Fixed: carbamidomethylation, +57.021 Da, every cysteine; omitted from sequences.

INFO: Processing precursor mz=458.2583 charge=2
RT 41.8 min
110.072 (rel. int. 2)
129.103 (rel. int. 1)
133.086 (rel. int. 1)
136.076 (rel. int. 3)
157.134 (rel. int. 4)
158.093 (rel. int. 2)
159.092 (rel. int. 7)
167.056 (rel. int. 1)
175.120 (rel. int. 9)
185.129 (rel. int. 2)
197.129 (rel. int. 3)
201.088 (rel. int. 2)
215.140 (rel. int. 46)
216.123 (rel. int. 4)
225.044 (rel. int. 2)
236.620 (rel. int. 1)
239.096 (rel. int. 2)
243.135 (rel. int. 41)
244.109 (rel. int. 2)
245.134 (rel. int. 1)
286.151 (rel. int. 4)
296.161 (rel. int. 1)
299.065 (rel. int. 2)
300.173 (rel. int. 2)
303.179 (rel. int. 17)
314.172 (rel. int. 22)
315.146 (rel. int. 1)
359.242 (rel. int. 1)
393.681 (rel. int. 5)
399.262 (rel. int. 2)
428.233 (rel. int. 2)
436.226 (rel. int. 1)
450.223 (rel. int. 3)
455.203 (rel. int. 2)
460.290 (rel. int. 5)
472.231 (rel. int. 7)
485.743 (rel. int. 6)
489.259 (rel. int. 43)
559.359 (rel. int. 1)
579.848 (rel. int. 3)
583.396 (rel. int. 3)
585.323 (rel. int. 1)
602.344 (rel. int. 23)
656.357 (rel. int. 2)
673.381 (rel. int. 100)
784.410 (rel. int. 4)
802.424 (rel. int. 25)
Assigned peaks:
157.134	AL-CO internal
158.093	y1-NH3
159.092	Imm-W
175.120	y1
185.129	AL internal
201.088	EA internal
215.140	a2
236.620	y4-NH3 2+
243.135	b2
244.109	WG internal
245.134	y4 2+
286.151	y3-NH3
296.161	b3-H2O
300.173	LW internal
303.179	y3
314.172	b3
315.146	WGA internal
428.233	ALWG internal
472.231	y4-NH3
489.259	y4
585.323	y5-NH3
602.344	y5
656.357	y6-NH3
673.381	y6
784.410	y7-H2O
802.424	y7
Sequences that fit: {"LEALWGAR": 0.99}
Modified residues: none
Monoisotopic mass: 914.4974 Da
Mass error: +5.1 ppm
Cleavages seen: 6 of 7
Observed mass: 914.502 Da
Order taken from the database: G6-A7

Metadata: Organism: Homo sapiens. Fragmentation by HCD.